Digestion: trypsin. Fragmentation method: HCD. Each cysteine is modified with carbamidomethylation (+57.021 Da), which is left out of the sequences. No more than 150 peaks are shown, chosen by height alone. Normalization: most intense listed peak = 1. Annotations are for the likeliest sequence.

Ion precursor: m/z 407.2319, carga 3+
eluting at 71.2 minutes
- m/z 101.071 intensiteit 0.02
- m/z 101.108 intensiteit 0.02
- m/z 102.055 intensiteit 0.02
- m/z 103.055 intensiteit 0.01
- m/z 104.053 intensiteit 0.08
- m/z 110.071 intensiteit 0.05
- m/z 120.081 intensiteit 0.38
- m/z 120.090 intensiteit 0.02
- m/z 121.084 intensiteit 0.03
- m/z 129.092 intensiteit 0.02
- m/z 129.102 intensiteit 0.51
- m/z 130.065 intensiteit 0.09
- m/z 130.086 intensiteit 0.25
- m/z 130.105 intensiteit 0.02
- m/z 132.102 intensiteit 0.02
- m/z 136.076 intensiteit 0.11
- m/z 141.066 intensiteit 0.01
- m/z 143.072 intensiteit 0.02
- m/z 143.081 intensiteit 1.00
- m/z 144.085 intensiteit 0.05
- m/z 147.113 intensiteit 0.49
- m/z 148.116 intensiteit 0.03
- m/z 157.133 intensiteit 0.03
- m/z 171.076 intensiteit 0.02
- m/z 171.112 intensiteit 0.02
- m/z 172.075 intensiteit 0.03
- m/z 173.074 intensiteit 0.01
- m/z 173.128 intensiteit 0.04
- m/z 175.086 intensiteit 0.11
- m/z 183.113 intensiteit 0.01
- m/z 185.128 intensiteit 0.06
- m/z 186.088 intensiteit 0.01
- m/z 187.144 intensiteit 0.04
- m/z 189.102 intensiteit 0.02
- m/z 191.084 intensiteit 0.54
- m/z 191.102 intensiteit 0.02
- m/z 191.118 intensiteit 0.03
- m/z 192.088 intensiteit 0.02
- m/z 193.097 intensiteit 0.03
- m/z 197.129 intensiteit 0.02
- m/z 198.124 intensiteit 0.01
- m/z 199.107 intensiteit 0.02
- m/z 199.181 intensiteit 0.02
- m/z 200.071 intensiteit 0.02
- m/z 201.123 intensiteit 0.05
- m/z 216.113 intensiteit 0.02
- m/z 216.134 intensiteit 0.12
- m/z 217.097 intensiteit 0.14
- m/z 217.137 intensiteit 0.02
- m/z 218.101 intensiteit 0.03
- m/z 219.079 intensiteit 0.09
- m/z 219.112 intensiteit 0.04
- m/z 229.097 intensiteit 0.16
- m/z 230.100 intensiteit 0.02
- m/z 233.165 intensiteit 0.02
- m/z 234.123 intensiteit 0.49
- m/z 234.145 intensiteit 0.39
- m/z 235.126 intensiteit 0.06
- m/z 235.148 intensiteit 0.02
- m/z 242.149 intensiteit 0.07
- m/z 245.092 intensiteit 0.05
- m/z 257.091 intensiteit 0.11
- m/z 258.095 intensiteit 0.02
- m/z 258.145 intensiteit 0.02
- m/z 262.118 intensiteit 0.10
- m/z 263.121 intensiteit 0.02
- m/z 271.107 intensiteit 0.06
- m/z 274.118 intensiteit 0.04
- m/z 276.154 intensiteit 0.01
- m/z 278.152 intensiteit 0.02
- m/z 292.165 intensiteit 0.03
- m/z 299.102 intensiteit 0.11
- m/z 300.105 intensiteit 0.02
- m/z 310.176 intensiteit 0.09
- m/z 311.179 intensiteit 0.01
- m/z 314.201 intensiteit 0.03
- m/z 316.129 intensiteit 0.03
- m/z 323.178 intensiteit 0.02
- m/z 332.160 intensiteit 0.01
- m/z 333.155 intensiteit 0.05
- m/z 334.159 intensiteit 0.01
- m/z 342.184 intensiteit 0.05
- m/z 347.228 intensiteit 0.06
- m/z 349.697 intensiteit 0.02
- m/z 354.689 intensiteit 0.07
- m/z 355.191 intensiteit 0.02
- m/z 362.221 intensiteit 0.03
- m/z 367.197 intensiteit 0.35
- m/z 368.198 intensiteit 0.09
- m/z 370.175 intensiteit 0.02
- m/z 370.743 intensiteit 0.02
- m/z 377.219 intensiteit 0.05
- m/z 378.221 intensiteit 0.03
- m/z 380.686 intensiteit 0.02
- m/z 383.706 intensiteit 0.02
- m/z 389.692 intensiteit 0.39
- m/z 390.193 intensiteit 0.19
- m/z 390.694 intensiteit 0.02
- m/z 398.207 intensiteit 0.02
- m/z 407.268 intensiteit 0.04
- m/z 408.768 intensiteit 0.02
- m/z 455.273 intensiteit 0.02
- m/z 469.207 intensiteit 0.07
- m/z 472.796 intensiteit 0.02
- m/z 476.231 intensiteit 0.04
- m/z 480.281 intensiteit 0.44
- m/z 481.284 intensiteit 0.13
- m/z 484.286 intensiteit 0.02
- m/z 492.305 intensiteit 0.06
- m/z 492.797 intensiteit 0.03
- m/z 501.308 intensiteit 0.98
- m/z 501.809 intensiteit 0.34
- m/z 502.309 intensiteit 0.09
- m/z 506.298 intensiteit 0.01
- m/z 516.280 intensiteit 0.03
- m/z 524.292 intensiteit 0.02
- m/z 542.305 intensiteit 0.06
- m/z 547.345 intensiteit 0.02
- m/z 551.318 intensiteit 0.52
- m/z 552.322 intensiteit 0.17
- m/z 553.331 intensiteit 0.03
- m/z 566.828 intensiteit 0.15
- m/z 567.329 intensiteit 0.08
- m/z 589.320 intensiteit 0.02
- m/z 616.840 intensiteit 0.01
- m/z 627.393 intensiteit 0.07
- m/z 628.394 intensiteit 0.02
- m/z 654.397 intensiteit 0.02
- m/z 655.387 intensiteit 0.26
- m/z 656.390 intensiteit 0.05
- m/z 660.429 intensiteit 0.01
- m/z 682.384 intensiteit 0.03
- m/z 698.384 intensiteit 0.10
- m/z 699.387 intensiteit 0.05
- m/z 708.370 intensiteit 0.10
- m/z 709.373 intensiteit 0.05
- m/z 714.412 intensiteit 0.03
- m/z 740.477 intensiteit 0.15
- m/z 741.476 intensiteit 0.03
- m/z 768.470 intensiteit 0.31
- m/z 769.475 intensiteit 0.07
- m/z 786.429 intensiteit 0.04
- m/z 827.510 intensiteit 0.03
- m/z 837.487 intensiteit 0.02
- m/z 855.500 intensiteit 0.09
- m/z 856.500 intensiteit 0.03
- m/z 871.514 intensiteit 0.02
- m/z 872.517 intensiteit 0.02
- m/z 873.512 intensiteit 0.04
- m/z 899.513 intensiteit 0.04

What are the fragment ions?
[(147.113, "y1"), (234.145, "y2"), (347.228, "y3"), (547.345, "y5"), (660.429, "y6"), (472.796, "y8++"), (501.308, "y9++"), (566.828, "y10++"), (378.221, "y10+++"), (219.079, "b2"), (129.102, "y1-H2O"), (130.086, "y1-NH3"), (216.134, "y2-H2O"), (492.305, "y9-H2O++"), (492.797, "y9-NH3++"), (191.084, "a2"), (455.273, "internal-GQRL"), (101.071, "Q immonium"), (101.108, "K immonium"), (104.053, "M immonium"), (130.105, "y1-H2O M+1"), (148.116, "y1 M+1"), (192.088, "a2 M+1"), (217.137, "y2-H2O M+1"), (235.148, "y2 M+1"), (501.809, "y9++ M+1"), (502.309, "y9++ M+2"), (567.329, "y10++ M+1")]

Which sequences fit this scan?
1) SMGQRLSLISK (99%)